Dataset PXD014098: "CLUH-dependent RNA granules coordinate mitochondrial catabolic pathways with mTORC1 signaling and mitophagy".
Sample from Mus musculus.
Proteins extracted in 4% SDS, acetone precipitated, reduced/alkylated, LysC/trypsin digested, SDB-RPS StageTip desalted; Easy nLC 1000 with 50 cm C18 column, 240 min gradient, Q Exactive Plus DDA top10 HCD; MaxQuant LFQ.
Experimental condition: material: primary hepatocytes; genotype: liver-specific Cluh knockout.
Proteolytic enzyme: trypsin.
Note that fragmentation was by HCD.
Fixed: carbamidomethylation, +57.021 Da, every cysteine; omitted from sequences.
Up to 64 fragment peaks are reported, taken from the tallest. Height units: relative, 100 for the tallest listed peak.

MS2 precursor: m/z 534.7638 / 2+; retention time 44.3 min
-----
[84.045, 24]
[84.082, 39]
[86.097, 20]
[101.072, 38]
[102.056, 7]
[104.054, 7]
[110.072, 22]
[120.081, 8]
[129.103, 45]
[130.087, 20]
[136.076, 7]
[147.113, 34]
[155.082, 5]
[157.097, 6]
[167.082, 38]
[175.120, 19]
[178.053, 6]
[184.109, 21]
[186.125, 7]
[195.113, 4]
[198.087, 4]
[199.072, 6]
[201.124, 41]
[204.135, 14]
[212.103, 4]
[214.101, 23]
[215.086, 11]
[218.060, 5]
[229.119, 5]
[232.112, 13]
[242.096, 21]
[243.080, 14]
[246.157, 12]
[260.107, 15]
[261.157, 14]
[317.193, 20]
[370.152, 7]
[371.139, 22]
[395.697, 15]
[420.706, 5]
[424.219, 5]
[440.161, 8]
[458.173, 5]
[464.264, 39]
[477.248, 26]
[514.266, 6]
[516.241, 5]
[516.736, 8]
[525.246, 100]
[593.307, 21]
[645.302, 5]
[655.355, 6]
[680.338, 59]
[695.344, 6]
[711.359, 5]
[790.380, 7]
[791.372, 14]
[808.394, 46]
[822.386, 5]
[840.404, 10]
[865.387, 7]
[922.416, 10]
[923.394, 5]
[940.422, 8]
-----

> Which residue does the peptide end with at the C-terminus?
That is lysine (K).

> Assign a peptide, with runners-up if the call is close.
1) DIERMYGGK (near certain)

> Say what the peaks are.
84.045 is imm(E-18); 84.082 is imm(K-17); 86.097 is imm(L/I); 102.056 is imm(E); 104.054 is imm(M); 129.103 is y1-18; 130.087 is y1-17; 136.076 is imm(Y); 147.113 is y1; 186.125 is y2-18; 201.124 is a2; 204.135 is y2; 229.119 is b2; 261.157 is y3; 420.706 is y7^2; 424.219 is y4; 477.248 is y8^2; 514.266 is b4; 645.302 is b5; 711.359 is y6; 822.386 is y7-18; 840.404 is y7; 865.387 is b7; 922.416 is b8
Further peaks fit a co-eluting peptide: QMQSEFAAR (2+), giving 175.120 is y1; 246.157 is y2; 260.107 is b2; 317.193 is y3; 464.264 is y4; 593.307 is y5; 680.338 is y6; 808.394 is y7